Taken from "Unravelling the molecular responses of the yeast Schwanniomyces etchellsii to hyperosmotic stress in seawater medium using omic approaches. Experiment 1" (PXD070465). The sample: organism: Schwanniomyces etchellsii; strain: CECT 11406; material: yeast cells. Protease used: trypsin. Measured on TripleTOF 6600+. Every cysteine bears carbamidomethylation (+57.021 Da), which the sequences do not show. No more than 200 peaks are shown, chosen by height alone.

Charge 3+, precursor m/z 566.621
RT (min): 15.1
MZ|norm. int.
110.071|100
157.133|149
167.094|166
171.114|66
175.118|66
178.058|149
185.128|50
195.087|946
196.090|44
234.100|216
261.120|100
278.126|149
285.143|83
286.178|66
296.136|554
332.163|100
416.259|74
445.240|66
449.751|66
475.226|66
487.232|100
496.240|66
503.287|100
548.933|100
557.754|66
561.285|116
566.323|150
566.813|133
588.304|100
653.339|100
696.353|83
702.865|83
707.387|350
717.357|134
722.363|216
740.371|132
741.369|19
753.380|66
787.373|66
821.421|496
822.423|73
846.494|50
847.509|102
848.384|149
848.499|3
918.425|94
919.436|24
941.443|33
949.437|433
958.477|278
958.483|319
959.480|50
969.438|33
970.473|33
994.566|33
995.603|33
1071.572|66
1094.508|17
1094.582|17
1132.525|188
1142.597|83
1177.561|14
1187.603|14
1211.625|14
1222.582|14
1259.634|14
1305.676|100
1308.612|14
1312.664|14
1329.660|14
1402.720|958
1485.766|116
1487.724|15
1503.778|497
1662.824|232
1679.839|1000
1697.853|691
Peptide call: GHTPYAIHNGFSGLAR - secure
Elemental formula: C76H112N24O21; Calculated mass: 1696.8434 Da; Explained intensity: 60%; Cleavages seen: 11 of 15
Peak identities:
imm(H)	110.07
internal AI-CO	157.13
a2	167.09
internal GL	171.11
y1	175.12
internal AI	185.13
b2	195.09
b2 iso1	196.09
internal PY	261.12
b3-H2O	278.13
b3	296.14
y4	416.26
b9-H2O++	487.23
b9++	496.24
y5	503.29
y12++	653.34
y7	707.39
b7-H2O	722.36
b7	740.37
b7 iso1	741.37
b15-H2O++	753.38
y8	821.42
y8 iso1	822.42
y9-NH3	941.44
y9	958.48
y9 iso1	959.48
y10	1071.57
y11	1142.60
b11-H2O	1177.56
y12	1305.68
y13	1402.72
y14-H2O	1485.77
y14	1503.78
p	1697.85